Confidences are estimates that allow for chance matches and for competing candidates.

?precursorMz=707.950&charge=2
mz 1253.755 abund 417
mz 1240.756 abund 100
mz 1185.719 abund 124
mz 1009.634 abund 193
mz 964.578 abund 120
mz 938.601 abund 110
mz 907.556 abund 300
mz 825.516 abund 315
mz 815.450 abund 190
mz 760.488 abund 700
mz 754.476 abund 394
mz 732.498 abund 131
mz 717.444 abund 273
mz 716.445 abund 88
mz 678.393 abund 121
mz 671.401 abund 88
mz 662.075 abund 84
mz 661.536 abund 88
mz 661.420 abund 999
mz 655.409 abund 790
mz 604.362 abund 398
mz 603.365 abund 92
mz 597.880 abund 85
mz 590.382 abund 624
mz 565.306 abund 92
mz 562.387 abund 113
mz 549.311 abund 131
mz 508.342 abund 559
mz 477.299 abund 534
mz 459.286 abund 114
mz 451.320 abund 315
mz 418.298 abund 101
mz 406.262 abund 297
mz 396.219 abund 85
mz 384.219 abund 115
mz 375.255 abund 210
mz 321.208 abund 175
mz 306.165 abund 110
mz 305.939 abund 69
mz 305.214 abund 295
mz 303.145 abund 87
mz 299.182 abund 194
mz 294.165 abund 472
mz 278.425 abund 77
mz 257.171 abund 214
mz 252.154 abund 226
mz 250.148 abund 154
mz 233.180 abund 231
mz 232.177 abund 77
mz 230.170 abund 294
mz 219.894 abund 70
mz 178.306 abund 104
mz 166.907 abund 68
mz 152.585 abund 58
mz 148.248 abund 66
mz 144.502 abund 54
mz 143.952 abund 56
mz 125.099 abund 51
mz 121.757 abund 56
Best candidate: (+304.21)-TALAVFGK(+304.21)
Reliability: 0.99
Monoisotopic mass: 1413.8841 Da | Protein: Organic anion transporter 3 (Slc22a8, O88909)
Ion assignments:
mz 1253.755 abund 417 <?>
mz 1240.756 abund 100 <?>
mz 1185.719 abund 124 <?>
mz 1009.634 abund 193 <y7>
mz 964.578 abund 120 <b7>
mz 938.601 abund 110 <y6>
mz 907.556 abund 300 <b6>
mz 825.516 abund 315 <y5>
mz 815.450 abund 190 <?>
mz 760.488 abund 700 <b5>
mz 754.476 abund 394 <y4>
mz 732.498 abund 131 <a5>
mz 717.444 abund 273 <?>
mz 716.445 abund 88 <?>
mz 678.393 abund 121 <?>
mz 671.401 abund 88 <?>
mz 662.075 abund 84 <?>
mz 661.536 abund 88 <?>
mz 661.420 abund 999 <b4>
mz 655.409 abund 790 <y3>
mz 604.362 abund 398 <?>
mz 603.365 abund 92 <?>
mz 597.880 abund 85 <?>
mz 590.382 abund 624 <b3>
mz 565.306 abund 92 <?>
mz 562.387 abund 113 <a3>
mz 549.311 abund 131 <?>
mz 508.342 abund 559 <y2>
mz 477.299 abund 534 <b2>
mz 459.286 abund 114 <b2-H2O>
mz 451.320 abund 315 <y1>
mz 418.298 abund 101 <?>
mz 406.262 abund 297 <b1>
mz 396.219 abund 85 <?>
mz 384.219 abund 115 <?>
mz 375.255 abund 210 <?>
mz 321.208 abund 175 <?>
mz 306.165 abund 110 <?>
mz 305.939 abund 69 <?>
mz 305.214 abund 295 <whole tag>
mz 303.145 abund 87 <?>
mz 299.182 abund 194 <?>
mz 294.165 abund 472 <?>
mz 278.425 abund 77 <?>
mz 257.171 abund 214 <?>
mz 252.154 abund 226 <?>
mz 250.148 abund 154 <?>
mz 233.180 abund 231 <?>
mz 232.177 abund 77 <?>
mz 230.170 abund 294 <?>
mz 219.894 abund 70 <?>
mz 178.306 abund 104 <?>
mz 166.907 abund 68 <?>
mz 152.585 abund 58 <?>
mz 148.248 abund 66 <?>
mz 144.502 abund 54 <?>
mz 143.952 abund 56 <?>
mz 125.099 abund 51 <?>
mz 121.757 abund 56 <?>

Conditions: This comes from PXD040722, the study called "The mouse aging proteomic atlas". Sample origin: Mus musculus. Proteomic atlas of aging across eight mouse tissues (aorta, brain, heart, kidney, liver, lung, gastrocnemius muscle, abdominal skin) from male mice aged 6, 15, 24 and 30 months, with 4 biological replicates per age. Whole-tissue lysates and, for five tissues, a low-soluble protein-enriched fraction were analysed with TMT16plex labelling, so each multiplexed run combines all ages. The sample: strain: C57BL/6J; genotype: wild type; mixed in run: ages 6, 15, 24 and 30 months. Digested with trypsin. The data come from Orbitrap Fusion Lumos.